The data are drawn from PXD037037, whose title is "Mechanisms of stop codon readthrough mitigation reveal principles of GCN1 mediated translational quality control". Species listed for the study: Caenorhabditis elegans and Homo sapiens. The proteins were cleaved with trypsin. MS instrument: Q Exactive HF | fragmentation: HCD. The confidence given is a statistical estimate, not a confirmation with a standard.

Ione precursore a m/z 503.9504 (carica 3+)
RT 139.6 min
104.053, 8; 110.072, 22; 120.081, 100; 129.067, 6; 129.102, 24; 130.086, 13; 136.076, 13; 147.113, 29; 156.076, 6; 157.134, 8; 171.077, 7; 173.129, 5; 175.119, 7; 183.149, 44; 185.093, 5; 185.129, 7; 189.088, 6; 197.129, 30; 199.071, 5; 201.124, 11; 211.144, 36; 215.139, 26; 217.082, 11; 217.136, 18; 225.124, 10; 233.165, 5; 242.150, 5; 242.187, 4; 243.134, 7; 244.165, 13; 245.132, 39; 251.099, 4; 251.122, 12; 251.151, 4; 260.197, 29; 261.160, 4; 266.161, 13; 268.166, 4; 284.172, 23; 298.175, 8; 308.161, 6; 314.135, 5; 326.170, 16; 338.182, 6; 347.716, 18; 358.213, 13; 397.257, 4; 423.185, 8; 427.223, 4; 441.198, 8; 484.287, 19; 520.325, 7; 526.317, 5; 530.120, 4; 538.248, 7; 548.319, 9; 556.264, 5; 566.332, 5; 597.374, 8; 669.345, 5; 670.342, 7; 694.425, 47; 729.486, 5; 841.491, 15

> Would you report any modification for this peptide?
No.

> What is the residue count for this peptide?
13 residues long.

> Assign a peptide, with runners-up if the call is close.
1. ELTDPLFPISLHK 99%

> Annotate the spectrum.
imm. H 110.072 | imm. F 120.081 | y1-H2O 129.102 | y1-NH3 130.086 | y1 147.113 | int IS-CO 173.129 | int PL-CO 183.149 | int TD-CO 189.088 | int TD-H2O 199.071 | int IS 201.124 | int PL 211.144 | a2 215.139 | int TD 217.082 | b2-H2O 225.124 | int LF-CO 233.165 | b2 243.134 | int LH 251.151 | int LF 261.160 | y2-H2O 266.161 | y2 284.172 | int PIS 298.175 | int TDP 314.135 | b3-H2O 326.170 | int SLH 338.182 | y6(2+) 347.716 | int PLF 358.213 | y3 397.257 | b4-H2O 441.198 | y4 484.287 | y9(2+) 526.317 | b5-H2O 538.248 | int PISLH 548.319 | b5 556.264 | y5 597.374 | b6 669.345 | y6 694.425 | y7 841.491

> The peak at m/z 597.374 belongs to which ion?
That's y5 at m/z 597.374, in other words the last 5 residues (ISLHK), charge 1+.

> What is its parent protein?
WW domain-containing protein tag-325 (tag-325, P46941, Caenorhabditis elegans), residues 688 to 700.

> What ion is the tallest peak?
The peak at m/z 120.081 comes from imm. F, that is, the immonium ion of phenylalanine.